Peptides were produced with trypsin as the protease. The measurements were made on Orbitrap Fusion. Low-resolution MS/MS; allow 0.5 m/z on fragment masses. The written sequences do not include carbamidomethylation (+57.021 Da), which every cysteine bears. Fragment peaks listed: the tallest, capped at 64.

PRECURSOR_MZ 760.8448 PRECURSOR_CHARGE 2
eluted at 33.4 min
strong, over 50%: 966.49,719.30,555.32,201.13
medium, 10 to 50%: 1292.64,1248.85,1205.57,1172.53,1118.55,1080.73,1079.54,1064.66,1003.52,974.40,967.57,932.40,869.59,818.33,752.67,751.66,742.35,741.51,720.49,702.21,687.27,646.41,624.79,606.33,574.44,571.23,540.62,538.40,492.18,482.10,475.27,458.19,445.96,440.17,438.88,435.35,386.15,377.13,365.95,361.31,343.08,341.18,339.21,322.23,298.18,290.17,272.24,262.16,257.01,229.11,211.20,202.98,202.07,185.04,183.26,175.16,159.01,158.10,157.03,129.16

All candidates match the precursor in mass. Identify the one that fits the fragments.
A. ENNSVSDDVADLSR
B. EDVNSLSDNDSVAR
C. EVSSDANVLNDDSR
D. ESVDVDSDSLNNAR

Candidate C: EVSSDANVLNDDSR. Tally of matched b and y ions: 4 for A, 3 for B, 14 for C and 3 for D.

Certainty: confident, 99%
What each peak is:
175.16: y1
201.13: a2
211.20: b2-H2O
229.11: b2
262.16: y2
298.18: b3-H2O
377.13: y3
475.27: y4-NH3
492.18: y4
571.23: b6-H2O
606.33: y5
719.30: y6
720.49: y6 13C
818.33: y7
932.40: y8
1003.52: y9
1118.55: y10
1205.57: y11
1292.64: y12